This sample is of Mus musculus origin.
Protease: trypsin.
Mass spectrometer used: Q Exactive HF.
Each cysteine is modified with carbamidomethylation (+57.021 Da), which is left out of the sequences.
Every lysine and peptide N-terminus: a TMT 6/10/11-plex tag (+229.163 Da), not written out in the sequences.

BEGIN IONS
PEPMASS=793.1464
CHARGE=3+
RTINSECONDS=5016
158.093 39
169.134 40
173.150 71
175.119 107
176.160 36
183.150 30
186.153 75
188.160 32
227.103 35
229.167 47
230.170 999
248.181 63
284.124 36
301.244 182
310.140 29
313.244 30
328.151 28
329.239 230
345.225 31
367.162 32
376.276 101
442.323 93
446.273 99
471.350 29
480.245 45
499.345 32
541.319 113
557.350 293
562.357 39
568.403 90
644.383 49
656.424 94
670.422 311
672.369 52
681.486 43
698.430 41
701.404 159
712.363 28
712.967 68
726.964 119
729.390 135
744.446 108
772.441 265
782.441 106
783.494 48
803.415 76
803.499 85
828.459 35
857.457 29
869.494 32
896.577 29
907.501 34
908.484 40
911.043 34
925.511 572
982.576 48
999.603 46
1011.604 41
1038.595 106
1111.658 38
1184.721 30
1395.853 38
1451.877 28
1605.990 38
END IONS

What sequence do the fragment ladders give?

The precursor is at m/z 793.1464, its charge is 3+, and its neutral mass is 2376.417 Da.

y series from the C-terminal end, starting value H2O + H+ (19.018):
y1 175.119: +156.101 = R
y3 345.225: +170.106 = a gap, perhaps A + V, or G + L/I
y4 446.273: +101.048 = T
y6 672.369: +226.096 = a gap, perhaps E + P
y7 729.390: +57.021 = G
y8 828.459: +99.069 = V
y9 925.511: +97.052 = P
y10 1038.595: +113.084 = L/I
y11 1395.853: +357.258 = K(+229.16)
y13 1605.990: +210.137 = a gap, perhaps L/I + P
Whole peptide (MH+) minus the last y ion: 771.43 = a gap of unknown composition

Series: b; read from: N-terminus; start: a proton (1.007):
b1 329.239: +328.232 = V with the terminal +229.16
b2 442.323: +113.084 = L/I
b3 557.350: +115.027 = D
b4 644.383: +87.033 = S
b5 701.404: +57.021 = G
b6 772.441: +71.037 = A
b7 869.494: +97.053 = P
b8 982.576: +113.082 = L/I

What the steps support is VLDSGAPLKLPVG<226.096>T<170.106>R; they leave the rest open. Read L as L or I.

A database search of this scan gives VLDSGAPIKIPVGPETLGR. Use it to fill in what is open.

PE weighs 226.095, for the gap of 226.096.
LG weighs 170.106, for the gap of 170.106.
Total: 2376.415 Da calculated, 2376.417 Da from the precursor.

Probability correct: 99%
Peak labels: 175.12: y1+, 345.23: y3+, 446.27: y4+, 672.37: y6+, 729.39: y7+, 828.46: y8+, 925.51: y9+, 1038.60: y10+, 1395.85: y11+, 698.43: y11++, 1605.99: y13+, 803.50: y13++, 911.04: y16++, 329.24: b1+, 442.32: b2+, 557.35: b3+, 644.38: b4+, 701.40: b5+, 772.44: b6+, 869.49: b7+, 982.58: b8+, 670.42: b9++, 726.96: b10++, 158.09: y1-NH3+, 712.36: y7-NH3+, 907.50: y9-H2O+, 908.48: y9-NH3+, 301.24: a1+, 744.45: a6+, 227.10: internal PE, 284.12: internal GPE, 310.14: internal PET-H2O, 328.15: internal PET, 471.35: internal IK, 480.25: internal PVGPE, 568.40: internal PIK, 681.49: internal PIKI, 230.17: whole tag